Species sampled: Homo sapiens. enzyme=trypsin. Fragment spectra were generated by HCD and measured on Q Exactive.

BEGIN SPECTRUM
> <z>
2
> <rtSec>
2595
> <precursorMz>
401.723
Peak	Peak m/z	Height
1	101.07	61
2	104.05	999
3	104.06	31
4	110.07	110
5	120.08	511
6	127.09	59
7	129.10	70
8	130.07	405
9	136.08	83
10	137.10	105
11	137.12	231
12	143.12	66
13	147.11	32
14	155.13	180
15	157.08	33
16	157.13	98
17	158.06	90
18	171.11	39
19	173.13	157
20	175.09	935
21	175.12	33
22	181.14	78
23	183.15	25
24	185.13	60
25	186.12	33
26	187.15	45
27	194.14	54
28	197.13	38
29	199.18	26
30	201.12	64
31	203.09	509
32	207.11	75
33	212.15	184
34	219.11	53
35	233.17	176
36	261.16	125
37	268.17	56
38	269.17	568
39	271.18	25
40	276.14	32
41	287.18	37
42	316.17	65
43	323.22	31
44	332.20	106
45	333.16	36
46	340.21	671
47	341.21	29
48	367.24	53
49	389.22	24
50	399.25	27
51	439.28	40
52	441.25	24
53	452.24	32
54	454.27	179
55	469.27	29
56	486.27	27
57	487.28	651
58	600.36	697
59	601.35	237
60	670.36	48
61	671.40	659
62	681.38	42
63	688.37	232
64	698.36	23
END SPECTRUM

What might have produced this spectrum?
{"MALFAGGK[+8.0142]": "very high, 99%"}

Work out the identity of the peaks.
{"104.05": "immonium M", "120.08": "immonium F", "137.12": "y1-H2O", "155.13": "y1", "157.13": "int(AL-CO)", "175.09": "a2", "185.13": "int(AL)", "194.14": "y2-H2O", "203.09": "b2", "212.15": "y2", "219.11": "int(FA)", "233.17": "int(LF-CO)", "261.16": "int(LF)", "269.17": "y3", "276.14": "int(FAG)", "316.17": "b3", "332.20": "int(ALF)", "333.16": "int(FAGG)", "340.21": "y4", "389.22": "int(LFAG)", "487.28": "y5", "600.36": "y6", "671.40": "y7"}

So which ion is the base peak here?
Ion: immonium M. m/z: 104.05. Corresponds to the immonium ion of methionine.